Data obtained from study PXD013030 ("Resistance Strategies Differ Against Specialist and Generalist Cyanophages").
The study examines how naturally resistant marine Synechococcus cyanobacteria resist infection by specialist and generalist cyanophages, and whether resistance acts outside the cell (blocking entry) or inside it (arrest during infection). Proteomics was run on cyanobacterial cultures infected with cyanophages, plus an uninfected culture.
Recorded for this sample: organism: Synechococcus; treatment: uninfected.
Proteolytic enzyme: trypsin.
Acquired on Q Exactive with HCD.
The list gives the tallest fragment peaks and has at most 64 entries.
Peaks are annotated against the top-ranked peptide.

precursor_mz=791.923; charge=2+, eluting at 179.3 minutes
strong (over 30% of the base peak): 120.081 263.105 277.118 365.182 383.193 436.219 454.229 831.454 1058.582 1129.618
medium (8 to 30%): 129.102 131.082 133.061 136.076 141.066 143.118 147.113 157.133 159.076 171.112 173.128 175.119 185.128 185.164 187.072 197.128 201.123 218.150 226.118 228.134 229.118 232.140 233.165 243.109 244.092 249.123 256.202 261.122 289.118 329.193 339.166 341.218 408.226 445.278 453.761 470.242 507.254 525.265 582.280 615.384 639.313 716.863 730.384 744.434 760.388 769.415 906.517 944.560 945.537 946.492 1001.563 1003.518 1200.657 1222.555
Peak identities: 147.113: y1; 218.150: y2; 445.278: y5; 615.384: y7; 831.454: y9; 1001.563: y11; 1058.582: y12; 1129.618: y13; 1200.657: y14; 383.193: b4; 454.229: b5; 525.265: b6; 639.313: b8; 129.102: y1-H2O; 201.123: y2-NH3; 365.182: b4-H2O; 436.219: b5-H2O; 507.254: b6-H2O; 197.128: a2; 131.082: internal-GT-CO; 141.066: internal-GT-H2O; 143.118: internal-LG-CO; 157.133: internal-IA-CO; 159.076: internal-GT; 171.112: internal-LG; 185.128: internal-IA; 187.072: internal-EG; 228.134: internal-GGL; 341.218: internal-LGGI
Possible sequences:
- (-17.03)-QLGTAAGGLSEGLGGIAK (99%)
Modifications: cyclisation to pyroglutamate on the N-terminus
Molecular formula: C68H115N19O24
Cleavages seen: 10 of 17
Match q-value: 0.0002
Measured neutral mass: 1581.831 Da
Residues whose order the peaks leave open: Q1-T4, S10-E11, G12-L13, G14-I16